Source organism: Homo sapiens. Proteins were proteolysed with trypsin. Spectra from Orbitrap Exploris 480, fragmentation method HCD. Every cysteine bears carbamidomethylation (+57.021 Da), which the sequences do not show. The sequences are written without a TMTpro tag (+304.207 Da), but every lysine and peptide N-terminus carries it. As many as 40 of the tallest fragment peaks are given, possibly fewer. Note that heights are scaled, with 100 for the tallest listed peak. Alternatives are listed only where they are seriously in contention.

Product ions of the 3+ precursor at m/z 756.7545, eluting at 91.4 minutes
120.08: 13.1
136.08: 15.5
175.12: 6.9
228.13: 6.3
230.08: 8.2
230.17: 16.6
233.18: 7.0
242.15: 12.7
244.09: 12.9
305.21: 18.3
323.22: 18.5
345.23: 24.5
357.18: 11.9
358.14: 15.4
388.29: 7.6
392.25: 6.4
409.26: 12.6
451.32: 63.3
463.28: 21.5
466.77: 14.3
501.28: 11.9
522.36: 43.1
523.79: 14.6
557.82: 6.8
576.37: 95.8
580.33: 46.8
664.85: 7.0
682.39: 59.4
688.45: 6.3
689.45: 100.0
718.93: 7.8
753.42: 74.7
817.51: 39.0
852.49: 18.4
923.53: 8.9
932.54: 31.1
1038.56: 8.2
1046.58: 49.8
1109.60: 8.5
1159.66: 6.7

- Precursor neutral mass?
  Computed: 2267.242 Da. Method: (m/z − 1.00728) × 3.

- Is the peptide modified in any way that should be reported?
  Nope.

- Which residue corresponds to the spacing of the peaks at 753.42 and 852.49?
  The residue matching the gap of 99.07 is valine (V), residue mass 99.07.

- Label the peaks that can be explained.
  y1 451.32; y2 522.36; y3 682.39; y4 753.42; y5 852.49; y6 923.53; y7 1038.56; y8 1109.60; b1 392.25; b2 463.28; b3 576.37; b4 689.45; b5 817.51; b6 932.54; b7 1046.58; b8 1159.66; int NI 228.13; int DN 230.08; int LQ 242.15; int QD 244.09; int LQD 357.18; int QDN 358.14; intact tag 305.21

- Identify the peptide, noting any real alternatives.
  SALLQDNIADAVACAK
Confidence in the match: secure, 99%

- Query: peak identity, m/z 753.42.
  Identity of m/z 753.42: y4 - the last 4 residues (ACAK), charge 1+.

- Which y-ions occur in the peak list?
  y1, y2, y3, y4, y5, y6, y7 and y8.

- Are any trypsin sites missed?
  Missed sites: 0.